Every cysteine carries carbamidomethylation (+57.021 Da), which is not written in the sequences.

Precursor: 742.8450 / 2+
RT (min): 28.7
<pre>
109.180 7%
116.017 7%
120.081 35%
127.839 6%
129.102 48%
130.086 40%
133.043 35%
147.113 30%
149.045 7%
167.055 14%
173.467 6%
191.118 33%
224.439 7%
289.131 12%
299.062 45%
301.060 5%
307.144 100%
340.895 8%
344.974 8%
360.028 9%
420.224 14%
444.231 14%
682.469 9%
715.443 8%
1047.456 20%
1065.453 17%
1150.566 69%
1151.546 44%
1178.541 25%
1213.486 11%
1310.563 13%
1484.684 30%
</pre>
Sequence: AFGDRDNTTSLCK (90%)
Theoretical neutral mass: 1483.6725 Da
Share of listed intensity explained: 60%
Backbone bonds with an ion: 3 of 12
Observed mass: 1483.675 Da
Peaks accounted for:
* 147.113 = y1
* 307.144 = y2
* 420.224 = y3
* 1065.453 = b10
* 1178.541 = b11
* 129.102 = y1-H2O
* 130.086 = y1-NH3
* 289.131 = y2-H2O
* 1047.456 = b10-H2O
* 191.118 = a2
* 1484.684 = p
* 120.081 = imm. F
* 133.043 = imm. C(cam)

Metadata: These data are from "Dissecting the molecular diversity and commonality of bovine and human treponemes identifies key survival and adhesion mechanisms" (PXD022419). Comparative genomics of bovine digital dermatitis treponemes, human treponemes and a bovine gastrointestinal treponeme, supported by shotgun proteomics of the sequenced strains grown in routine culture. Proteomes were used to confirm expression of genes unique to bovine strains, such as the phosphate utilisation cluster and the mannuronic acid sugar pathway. Conditions of this sample: material: cell pellet. enzyme=trypsin. MS instrument: Q Exactive.